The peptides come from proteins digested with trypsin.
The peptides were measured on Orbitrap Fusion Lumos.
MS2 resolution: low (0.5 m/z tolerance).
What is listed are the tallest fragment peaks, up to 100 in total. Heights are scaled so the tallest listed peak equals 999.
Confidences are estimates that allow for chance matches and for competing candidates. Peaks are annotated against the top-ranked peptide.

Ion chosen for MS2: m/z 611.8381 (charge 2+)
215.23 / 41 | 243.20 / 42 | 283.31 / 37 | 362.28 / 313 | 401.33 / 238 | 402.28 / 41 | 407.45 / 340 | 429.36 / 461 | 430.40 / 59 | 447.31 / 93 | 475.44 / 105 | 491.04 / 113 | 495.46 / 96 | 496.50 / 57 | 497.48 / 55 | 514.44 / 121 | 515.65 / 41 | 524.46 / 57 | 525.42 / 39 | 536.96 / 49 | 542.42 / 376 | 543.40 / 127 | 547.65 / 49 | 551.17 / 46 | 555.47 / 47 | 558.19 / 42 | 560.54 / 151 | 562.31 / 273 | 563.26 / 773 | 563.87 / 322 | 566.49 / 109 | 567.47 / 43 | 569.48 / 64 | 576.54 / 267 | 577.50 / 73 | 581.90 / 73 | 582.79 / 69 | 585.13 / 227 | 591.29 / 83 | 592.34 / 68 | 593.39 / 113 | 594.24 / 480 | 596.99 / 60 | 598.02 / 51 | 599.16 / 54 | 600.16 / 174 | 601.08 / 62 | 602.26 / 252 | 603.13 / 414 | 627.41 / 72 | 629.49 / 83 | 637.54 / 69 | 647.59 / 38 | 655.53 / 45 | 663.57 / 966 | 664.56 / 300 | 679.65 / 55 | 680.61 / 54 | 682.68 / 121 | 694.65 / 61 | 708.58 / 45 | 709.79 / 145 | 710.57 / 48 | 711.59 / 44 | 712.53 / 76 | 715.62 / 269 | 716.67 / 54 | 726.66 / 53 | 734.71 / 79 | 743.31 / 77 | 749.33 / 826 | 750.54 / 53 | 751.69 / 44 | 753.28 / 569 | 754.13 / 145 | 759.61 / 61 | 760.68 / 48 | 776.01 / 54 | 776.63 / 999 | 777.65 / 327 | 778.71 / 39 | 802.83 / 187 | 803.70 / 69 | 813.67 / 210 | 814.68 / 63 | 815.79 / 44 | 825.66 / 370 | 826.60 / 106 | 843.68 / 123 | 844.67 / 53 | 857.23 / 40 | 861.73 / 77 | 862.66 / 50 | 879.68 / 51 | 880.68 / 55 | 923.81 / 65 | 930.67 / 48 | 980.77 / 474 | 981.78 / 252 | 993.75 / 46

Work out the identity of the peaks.
a2 = 215.23 | y3 = 362.28 | b4-H2O = 429.36 | b4 = 447.31 | y4 = 475.44 | y9^2+ = 491.04 | b5-H2O = 542.42 | b5-H2O iso1 = 543.40 | b5 = 560.54 | y5 = 576.54 | y5 iso1 = 577.50 | p-H2O^2+ = 603.13 | b6-H2O = 629.49 | b6 = 647.59 | y6 = 663.57 | y6 iso1 = 664.56 | y7-NH3 = 759.61 | y7 = 776.63 | y7 iso1 = 777.65 | b8-H2O = 843.68 | b8-H2O iso1 = 844.67 | b8 = 861.73 | b8 iso1 = 862.66 | b9-H2O = 930.67 | y9 = 980.77 | y9 iso1 = 981.78

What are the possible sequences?
EIGFLSTISQK (confidence 0.99)

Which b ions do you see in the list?
b4, b5, b6 and b8.

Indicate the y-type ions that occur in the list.
y3, y4, y5, y6, y7 and y9.

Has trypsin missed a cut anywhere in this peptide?
Zero.